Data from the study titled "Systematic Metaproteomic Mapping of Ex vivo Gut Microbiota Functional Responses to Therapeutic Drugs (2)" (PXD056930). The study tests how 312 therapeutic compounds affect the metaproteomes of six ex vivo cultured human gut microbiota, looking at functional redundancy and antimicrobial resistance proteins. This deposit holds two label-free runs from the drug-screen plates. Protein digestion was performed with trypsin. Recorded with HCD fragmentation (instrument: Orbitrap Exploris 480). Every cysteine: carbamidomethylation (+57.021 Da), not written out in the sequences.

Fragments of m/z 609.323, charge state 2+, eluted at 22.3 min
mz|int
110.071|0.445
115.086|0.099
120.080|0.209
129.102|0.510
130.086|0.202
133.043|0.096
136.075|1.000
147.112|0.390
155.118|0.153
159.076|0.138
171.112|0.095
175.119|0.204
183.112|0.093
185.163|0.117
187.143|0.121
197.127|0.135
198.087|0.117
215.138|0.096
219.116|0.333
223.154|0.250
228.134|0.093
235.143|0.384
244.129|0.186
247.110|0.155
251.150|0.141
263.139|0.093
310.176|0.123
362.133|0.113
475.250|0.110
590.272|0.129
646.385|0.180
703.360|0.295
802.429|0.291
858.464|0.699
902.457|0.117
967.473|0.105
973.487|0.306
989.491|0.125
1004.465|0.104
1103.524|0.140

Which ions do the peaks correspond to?
y1-H2O+ 129.102
y1-NH3+ 130.086
y1+ 147.112
b2+ 159.076
b3-H2O+ 198.087
y5+ 475.250
y6+ 590.272
y7+ 703.360
y8+ 802.429

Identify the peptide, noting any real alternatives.
ASGSLVLDEGAAK
ID confidence: almost certain

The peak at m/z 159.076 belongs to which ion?
m/z: 159.076 | Ion: b2+ | Description: the first 2 residues (AS), charge 1+

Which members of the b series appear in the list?
b2.

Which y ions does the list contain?
y1, y5, y6, y7 and y8.

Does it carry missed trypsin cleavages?
The peptide contains none.